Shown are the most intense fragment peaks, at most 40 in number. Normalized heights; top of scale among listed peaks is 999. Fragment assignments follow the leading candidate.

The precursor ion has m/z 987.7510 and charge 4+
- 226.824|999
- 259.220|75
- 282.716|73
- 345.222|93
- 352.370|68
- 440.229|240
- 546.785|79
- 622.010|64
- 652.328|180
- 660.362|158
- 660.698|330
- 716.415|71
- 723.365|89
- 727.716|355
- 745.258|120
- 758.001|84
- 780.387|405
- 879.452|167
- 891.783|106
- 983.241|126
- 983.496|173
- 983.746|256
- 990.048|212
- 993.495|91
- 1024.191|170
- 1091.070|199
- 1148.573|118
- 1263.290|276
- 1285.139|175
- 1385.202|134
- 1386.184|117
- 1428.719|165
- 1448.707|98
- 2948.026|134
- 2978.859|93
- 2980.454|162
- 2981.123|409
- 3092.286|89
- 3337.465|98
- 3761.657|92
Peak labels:
m/z 345.222: y3+
m/z 990.048: y15++
m/z 660.362: y15+++
m/z 1091.070: y17++
m/z 727.716: y17+++
m/z 1148.573: y18++
m/z 1285.139: y20++
m/z 1385.202: y22++
m/z 1428.719: y23++
m/z 652.328: b3+
m/z 723.365: b4+
m/z 780.387: b5+
m/z 879.452: b6+
m/z 993.495: b7+
m/z 891.783: b19+++
m/z 983.241: precursor-H2O++++
m/z 983.496: precursor-NH3++++
m/z 660.698: y15+++ M+1
m/z 983.746: precursor-NH3++++ M+1
Assignment: (tmtpro)-TMDAGVNVSSLSWDSDK(tmtpro)RDQTETATLGEAVR, high
Modified residues: a TMTpro tag on the N-terminus and a TMTpro tag on K17 | Formula: C153[13C]14H273N43[15N]4O60S | Monoisotopic mass: 3946.9828 Da | Intensity explained: 49% | Bonds covered: 13 of 30 | Species: Bdellovibrio bacteriovorus | Measured neutral mass: 3946.975 Da | Residues the ladder does not order: T1-D3, S10-L11, S12-W13, S15-D16, K17-D19, Q20-E28, A29-R31

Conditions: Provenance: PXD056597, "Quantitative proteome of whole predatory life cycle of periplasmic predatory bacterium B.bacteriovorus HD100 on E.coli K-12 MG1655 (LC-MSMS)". Sample source (organism): Bdellovibrio bacteriovorus HD100. The sample: strain: HD100 and K-12 MG1655; material: cell pellet; genotype: wild type; medium: Ca/HEPES buffer. Enzyme used for proteolysis: trypsin. Acquired on Orbitrap Fusion Lumos.